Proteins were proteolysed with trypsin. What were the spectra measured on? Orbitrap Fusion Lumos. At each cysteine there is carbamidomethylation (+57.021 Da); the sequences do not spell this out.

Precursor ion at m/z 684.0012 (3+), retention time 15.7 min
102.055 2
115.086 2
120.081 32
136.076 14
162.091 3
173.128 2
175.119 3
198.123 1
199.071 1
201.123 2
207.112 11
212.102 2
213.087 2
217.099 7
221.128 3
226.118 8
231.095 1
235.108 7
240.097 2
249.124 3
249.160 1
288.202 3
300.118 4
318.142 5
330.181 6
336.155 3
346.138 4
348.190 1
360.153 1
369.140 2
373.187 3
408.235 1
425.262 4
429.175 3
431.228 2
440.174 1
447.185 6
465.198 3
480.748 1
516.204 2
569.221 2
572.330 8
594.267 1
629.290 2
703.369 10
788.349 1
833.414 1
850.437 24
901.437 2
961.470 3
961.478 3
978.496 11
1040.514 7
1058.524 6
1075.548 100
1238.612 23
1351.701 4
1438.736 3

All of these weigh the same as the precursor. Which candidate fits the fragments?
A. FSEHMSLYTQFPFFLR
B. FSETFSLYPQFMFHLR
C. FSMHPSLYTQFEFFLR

Select B (FSETFSLYPQFMFHLR). Matched ions (b and y): 3 for A, 13 for B and 3 for C.

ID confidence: 99%
Peak assignments: {"102.055": "Imm-E", "120.081": "Imm-F", "136.076": "Imm-Y", "173.128": "internal SL-CO", "175.119": "y1", "198.123": "internal PQ-CO", "201.123": "internal SL", "207.112": "a2", "217.099": "b2-H2O", "221.128": "internal TF-CO", "226.118": "internal PQ", "235.108": "b2", "249.124": "internal TF", "288.202": "y2", "330.181": "internal FSL-H2O", "336.155": "a3", "346.138": "b3-H2O", "348.190": "internal FSL", "373.187": "internal PQF", "408.235": "y3-NH3", "425.262": "y3", "447.185": "b4-H2O", "465.198": "b4", "572.330": "y4", "703.369": "y5", "788.349": "internal PQFMFH", "833.414": "y6-NH3", "850.437": "y6", "961.470": "y7-NH3", "978.496": "y7", "1058.524": "y8-NH3", "1075.548": "y8", "1238.612": "y9", "1351.701": "y10", "1438.736": "y11"}